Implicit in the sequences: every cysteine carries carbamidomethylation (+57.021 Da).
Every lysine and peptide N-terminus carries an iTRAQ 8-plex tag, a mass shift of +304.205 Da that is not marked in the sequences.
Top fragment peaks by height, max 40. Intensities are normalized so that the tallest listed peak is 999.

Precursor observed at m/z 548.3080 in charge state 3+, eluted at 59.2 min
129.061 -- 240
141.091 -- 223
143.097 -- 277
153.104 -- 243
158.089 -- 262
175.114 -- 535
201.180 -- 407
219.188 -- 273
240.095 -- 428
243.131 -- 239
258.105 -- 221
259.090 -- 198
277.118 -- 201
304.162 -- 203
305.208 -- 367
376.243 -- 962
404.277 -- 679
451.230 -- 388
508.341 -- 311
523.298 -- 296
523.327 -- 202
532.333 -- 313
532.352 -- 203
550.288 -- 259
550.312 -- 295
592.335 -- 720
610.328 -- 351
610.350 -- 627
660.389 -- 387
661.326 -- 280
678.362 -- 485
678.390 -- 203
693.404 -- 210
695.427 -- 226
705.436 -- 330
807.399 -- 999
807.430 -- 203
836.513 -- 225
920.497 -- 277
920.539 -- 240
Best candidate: AFSIIEQVFER [secure]
Intensity explained: 46%
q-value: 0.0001
Neutral mass: 1641.902 Da
Annotated peaks: 807.399 (y6); 376.243 (b1); 592.335 (b3-18); 610.350 (b3); 678.362 (y5); 451.230 (y3); 705.436 (b4-18); 661.326 (y5-17); 920.497 (y7); 158.089 (y1-17); 550.288 (y4); 836.513 (b5); 304.162 (y2); 523.327 (b2); 277.118 (int FE)

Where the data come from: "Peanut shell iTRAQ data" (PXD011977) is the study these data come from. The sample was prepared from Arachis hypogaea. Sample conditions: run type: fraction series; material: shell; extract: high-pH reversed-phase peptide fraction; itraq channels: mixed treatment conditions. The enzyme used for digestion was trypsin. The instrument was TripleTOF 5600.